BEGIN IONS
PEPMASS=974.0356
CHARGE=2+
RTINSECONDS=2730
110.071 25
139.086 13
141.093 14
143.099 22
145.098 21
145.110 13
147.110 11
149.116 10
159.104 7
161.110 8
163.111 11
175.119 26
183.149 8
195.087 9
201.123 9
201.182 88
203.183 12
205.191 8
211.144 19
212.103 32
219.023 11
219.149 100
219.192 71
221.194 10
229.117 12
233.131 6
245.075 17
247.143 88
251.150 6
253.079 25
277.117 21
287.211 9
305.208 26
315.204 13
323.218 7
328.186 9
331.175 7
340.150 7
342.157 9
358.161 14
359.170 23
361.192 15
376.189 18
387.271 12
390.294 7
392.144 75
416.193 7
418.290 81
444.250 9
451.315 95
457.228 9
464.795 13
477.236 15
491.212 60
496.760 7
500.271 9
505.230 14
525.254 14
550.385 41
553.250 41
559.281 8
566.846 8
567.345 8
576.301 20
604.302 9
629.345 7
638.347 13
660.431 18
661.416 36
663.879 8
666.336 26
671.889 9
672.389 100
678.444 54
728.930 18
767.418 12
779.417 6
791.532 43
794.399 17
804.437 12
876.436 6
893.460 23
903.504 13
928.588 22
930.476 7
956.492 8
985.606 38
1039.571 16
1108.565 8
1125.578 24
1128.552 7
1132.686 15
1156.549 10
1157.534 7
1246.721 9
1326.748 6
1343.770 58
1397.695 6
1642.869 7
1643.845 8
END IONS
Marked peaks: y1 = 451.315, y2 = 550.385, y3 = 678.444, y4 = 791.532, y5 = 928.588, y6 = 985.606, y7 = 1132.686, y7(2+) = 566.846, y8 = 1246.721, y9 = 1343.770, y9(2+) = 672.389, y10(2+) = 728.930, b2 = 247.143, b3 = 376.189, b4 = 491.212, b5 = 604.302, b10 = 1156.549, b12 = 1397.695, y3-18 = 660.431, y3-17 = 661.416, y9-17 = 1326.748, y9-17(2+) = 663.879, a2 = 219.149, a5 = 576.301, a10 = 1128.552, int. LP-28 = 183.149, int. GH = 195.087, int. DL-28 = 201.123, int. LP = 211.144, int. PN = 212.103, int. DL = 229.117, int. ED = 245.075, int. HI = 251.150, int. FE = 277.117, int. EDL-18 = 340.150, int. FGH = 342.157, int. EDL = 358.161, int. PNF = 359.170, int. FED = 392.144, int. PNFG = 416.193, int. FEDL = 505.230, int. PNFGH = 553.250, int. PNFGHI = 666.336, immonium H = 110.071, y7(2+) 13C = 567.345
Top hit: VFEDLPNFGHIQVK(+304.21), 99%
PTMs: an iTRAQ 8-plex tag on K14
Calculated mass: 1946.0569 Da
Precursor mass error: -0.1 ppm
Bond coverage: 12 of 13

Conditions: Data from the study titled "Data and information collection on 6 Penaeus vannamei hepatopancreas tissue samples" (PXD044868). Derived from Penaeus vannamei. Digest: trypsin. For these measurements the instrument was Q Exactive HF.